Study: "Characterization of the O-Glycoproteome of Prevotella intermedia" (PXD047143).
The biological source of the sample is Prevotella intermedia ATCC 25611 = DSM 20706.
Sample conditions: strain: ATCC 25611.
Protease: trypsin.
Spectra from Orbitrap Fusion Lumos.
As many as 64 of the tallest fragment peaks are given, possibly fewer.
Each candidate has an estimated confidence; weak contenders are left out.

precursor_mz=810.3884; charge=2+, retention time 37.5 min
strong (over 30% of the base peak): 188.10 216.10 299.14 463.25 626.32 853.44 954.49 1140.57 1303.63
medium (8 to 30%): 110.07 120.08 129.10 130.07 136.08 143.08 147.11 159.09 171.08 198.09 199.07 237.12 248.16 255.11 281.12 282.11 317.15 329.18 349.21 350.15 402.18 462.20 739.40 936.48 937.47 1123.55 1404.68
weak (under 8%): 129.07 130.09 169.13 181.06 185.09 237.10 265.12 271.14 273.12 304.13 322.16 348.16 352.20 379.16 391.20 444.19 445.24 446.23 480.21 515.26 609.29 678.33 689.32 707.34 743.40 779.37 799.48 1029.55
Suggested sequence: NTTYWTNLYNTTK
ID confidence: high
Elemental formula: C73H106N18O24; Calculated mass: 1618.7627 Da; Explained intensity: 82%; Bond coverage: 11 of 12
Peak assignments: y(1)-H2O = 129.10, y(1)-NH3 = 130.09, imm Y = 136.08, y(1) = 147.11, imm W = 159.09, a(2) = 188.10, b(2)-H2O = 198.09, b(2)-NH3 = 199.07, b(2) = 216.10, int TY-CO = 237.12, y(2) = 248.16, int TY = 265.12, b(3)-H2O = 299.14, b(3) = 317.15, int YW-CO = 322.16, int TNL = 329.18, y(3) = 349.21, int YW = 350.15, int YNT = 379.16, int NLY = 391.20, int WTN = 402.18, y(4)-H2O = 445.24, y(4)-NH3 = 446.23, b(4)-H2O = 462.20, y(4) = 463.25, b(4) = 480.21, int WTNL = 515.26, y(5)-NH3 = 609.29, y(5) = 626.32, y(6) = 739.40, y(7) = 853.44, y(8)-H2O = 936.48, y(8)-NH3 = 937.47, y(8) = 954.49, y(9)-NH3 = 1123.55, y(9) = 1140.57, y(10) = 1303.63, y(11) = 1404.68